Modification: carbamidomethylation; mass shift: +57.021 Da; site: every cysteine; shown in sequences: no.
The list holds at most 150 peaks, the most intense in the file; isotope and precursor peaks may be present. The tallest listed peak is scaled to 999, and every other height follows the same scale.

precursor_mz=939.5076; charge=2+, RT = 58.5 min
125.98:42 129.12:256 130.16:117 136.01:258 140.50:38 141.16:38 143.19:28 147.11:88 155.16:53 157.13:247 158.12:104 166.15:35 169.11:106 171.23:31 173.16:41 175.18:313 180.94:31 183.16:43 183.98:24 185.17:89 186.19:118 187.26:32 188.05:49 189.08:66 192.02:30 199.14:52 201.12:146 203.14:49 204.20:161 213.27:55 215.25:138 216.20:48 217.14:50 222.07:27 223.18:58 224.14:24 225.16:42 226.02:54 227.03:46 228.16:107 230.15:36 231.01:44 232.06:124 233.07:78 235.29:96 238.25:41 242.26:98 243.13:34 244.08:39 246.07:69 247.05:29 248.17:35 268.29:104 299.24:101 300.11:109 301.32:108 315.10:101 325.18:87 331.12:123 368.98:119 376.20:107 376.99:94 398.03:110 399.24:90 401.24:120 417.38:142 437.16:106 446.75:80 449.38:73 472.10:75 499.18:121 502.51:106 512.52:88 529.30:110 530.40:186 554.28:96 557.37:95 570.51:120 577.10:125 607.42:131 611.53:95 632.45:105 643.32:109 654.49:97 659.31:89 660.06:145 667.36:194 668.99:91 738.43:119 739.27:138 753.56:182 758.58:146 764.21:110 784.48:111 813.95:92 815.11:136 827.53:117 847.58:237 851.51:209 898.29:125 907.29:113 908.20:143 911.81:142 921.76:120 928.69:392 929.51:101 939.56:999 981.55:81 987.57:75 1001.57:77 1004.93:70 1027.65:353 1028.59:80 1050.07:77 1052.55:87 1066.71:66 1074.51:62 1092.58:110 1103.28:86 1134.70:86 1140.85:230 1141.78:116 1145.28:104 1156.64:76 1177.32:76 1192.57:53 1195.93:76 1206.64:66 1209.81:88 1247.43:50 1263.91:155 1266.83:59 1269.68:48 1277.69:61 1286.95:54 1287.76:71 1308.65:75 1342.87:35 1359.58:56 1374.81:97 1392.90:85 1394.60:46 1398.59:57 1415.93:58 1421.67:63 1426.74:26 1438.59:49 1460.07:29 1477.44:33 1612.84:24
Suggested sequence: AIGEDDHLVGLVLENKR (confidence 0.99)
Formula: C81H136N24O27; Share of listed intensity explained: 19%; Bond coverage: 9 of 16; Residues whose order the peaks leave open: A1-I2, E4-D5, D6-H7, G10-L11, V12-E14, N15-K16
Explained peaks: y1-H2O or a2 157.13, y1 175.18, b2 185.17, b3 242.26, y3 417.38, b7 738.43, y6 758.58, y15++ 847.58, b8 851.51, y8 928.69, y8 13C 929.51, y9 1027.65, y9 13C 1028.59, y10 1140.85, y10 13C 1141.78, y12 1392.90

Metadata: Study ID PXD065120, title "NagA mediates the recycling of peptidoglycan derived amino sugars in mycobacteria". The sample was obtained from Mycolicibacterium smegmatis. Sample details: material: whole cells; medium: Middlebrook 7H9; time: mid-exponential phase (OD600 0.8); genotype: wild type. The peptides come from proteins digested with trypsin. The mass spectrometer was Orbitrap Fusion. Low-resolution MS/MS; allow 0.5 m/z on fragment masses.